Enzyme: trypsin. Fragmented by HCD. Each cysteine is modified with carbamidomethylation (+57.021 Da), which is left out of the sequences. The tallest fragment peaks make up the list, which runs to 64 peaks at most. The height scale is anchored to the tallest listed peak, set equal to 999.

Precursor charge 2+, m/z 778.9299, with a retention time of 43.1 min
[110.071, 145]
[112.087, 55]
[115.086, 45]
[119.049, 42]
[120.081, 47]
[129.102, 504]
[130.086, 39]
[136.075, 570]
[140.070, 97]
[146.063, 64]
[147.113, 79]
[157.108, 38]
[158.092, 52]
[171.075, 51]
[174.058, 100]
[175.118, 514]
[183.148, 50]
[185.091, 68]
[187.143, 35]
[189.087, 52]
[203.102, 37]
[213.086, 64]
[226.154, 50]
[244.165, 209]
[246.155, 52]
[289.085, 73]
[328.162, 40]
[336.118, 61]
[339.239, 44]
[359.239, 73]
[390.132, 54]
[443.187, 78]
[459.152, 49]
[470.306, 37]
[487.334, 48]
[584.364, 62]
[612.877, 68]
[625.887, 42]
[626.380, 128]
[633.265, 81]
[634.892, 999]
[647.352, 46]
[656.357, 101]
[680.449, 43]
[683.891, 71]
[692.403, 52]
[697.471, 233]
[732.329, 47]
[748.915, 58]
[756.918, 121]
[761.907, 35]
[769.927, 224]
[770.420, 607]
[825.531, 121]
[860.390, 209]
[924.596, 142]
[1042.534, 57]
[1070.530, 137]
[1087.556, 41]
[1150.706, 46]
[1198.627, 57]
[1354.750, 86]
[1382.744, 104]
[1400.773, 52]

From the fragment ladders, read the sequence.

The neutral mass is 1555.845 Da for the 2+ precursor at m/z 778.9299.

y ions, from the C-terminus, starting at water plus a proton (19.018):
y1 175.118: +156.100 = R
y2 246.155: +71.037 = A
y3 359.239: +113.084 = L/I
y4 487.334: +128.095 = K
y6 697.471: +210.137 = perhaps L/I + P (order unknown)
y7 825.531: +128.060 = Q
y8 924.596: +99.065 = V
Interval from the last y ion to the full peptide (MH+): 632.26 = a gap (residues unknown)

Starting from a proton (1.007), the b series reads from the N-terminus:
b1 174.058: +173.051 = M with the terminal +42.01
b2 289.085: +115.027 = D
b3 390.132: +101.047 = T
b5 633.265: +243.133 = perhaps D + K, or R + S (order unknown)
b6 732.329: +99.064 = V
b7 860.390: +128.061 = Q
b9 1070.530: +210.140 = perhaps L/I + P (order unknown)
b10 1198.627: +128.097 = K
b12 1382.744: +184.117 = perhaps A + L/I (order unknown)
From the last b ion up to MH+ less water: 156.10 = R

Result: [Acetyl]-MDT[243.133]VQ[210.140]KLAR, incomplete where a mass is shown. I and L are not distinguished.

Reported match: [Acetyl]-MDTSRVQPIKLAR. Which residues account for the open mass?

SR weighs 243.133, for the gap of 243.133.
PI weighs 210.137, for the gap of 210.140.
The whole peptide comes to 1555.850 Da, against 1555.845 measured.

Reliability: 99%
Annotated peaks:
112.087	immonium R-NH3
146.063	a1
157.108	y1-H2O
158.092	y1-NH3
171.075	internal TS-H2O
174.058	b1
175.118	y1
189.087	internal TS
246.155	y2
289.085	b2
339.239	internal PIK
359.239	y3
390.132	b3
459.152	b4-H2O
470.306	y4-NH3
487.334	y4
584.364	y10²⁺
625.887	y11-H2O²⁺
626.380	y11-NH3²⁺
633.265	b5
634.892	y11²⁺
647.352	b11-H2O²⁺
656.357	b11²⁺
680.449	y6-NH3
683.891	y12-NH3²⁺
692.403	y12²⁺
697.471	y6
732.329	b6
769.927	prec-H2O²⁺
770.420	prec-NH3²⁺
825.531	y7
860.390	b7
924.596	y8
1042.534	a9
1070.530	b9
1150.706	y10-NH3
1198.627	b10
1354.750	a12
1382.744	b12